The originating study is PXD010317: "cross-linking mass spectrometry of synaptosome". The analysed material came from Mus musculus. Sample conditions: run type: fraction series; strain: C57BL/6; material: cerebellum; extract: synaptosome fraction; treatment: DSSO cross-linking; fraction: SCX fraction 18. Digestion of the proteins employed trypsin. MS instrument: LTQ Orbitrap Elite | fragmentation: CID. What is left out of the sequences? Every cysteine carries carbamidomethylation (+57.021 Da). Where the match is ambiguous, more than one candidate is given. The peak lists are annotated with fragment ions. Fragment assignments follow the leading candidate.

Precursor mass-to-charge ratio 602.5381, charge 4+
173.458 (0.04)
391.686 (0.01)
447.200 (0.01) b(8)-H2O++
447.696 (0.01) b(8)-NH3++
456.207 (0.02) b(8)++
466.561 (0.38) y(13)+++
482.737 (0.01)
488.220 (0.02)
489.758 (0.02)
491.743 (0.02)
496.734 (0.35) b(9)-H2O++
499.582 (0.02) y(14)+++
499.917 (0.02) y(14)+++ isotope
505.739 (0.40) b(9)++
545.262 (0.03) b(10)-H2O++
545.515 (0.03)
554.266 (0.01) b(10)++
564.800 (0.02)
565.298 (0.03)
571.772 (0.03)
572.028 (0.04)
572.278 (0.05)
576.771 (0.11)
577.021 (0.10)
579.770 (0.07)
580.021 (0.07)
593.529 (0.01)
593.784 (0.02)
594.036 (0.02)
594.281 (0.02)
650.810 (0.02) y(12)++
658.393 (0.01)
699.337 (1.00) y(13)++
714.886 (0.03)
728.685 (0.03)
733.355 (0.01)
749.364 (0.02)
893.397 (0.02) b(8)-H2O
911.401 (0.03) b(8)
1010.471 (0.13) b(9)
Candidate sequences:
1. NPHANEFTVPGDRPPEQSAESK (weak, 60%)
Precursor neutral mass: 2406.123 Da